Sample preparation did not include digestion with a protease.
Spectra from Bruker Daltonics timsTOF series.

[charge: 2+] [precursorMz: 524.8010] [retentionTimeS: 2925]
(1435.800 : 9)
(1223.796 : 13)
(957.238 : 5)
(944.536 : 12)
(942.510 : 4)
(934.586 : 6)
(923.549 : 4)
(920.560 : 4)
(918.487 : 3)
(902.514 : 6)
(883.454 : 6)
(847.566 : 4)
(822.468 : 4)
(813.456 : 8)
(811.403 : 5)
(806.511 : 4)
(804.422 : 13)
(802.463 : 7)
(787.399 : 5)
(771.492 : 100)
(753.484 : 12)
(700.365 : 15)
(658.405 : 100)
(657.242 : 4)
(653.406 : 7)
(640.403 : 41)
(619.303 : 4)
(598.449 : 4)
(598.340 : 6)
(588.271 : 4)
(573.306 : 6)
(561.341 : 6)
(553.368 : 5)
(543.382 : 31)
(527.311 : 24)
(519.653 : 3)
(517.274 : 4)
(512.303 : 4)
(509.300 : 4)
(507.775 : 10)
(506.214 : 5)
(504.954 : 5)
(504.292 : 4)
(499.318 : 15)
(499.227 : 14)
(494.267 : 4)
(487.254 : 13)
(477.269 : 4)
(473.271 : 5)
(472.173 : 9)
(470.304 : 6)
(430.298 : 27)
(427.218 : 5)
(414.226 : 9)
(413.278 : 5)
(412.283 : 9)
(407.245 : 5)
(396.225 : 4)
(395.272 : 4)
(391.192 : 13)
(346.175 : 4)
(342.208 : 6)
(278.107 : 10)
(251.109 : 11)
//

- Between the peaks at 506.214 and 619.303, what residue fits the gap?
  The peaks are 113.089 apart, matching leucine or isoleucine (L/I) with residue mass 113.084.

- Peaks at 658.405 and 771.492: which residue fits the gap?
  The two peaks differ by 113.087; this matches leucine or isoleucine (L/I), residue mass 113.084.

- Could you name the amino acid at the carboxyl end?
  Leucine or isoleucine, L/I.

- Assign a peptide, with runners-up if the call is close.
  {"NYLDIKGLL": "high"}

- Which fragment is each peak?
  430.298 -> y4 | 543.382 -> y5 +I | 658.405 -> y6 +D | 771.492 -> y7 +L | 278.107 -> b2 +NY | 391.192 -> b3 +L | 506.214 -> b4 +D | 619.303 -> b5 +I | 804.422 -> b7 +KG | 412.283 -> y4-H2O | 413.278 -> y4-NH3 | 640.403 -> y6-H2O | 753.484 -> y7-H2O | 787.399 -> b7-NH3 | 414.226 -> internal DIKG

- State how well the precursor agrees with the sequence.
  Computed m/z 524.8055, giving -8.6 ppm error.

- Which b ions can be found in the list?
  b2, b3, b4, b5 and b7.

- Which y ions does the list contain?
  y4, y5, y6 and y7.

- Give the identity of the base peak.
  m/z 658.405 corresponds to y6, i.e. the last 6 residues (DIKGLL), charge 1+.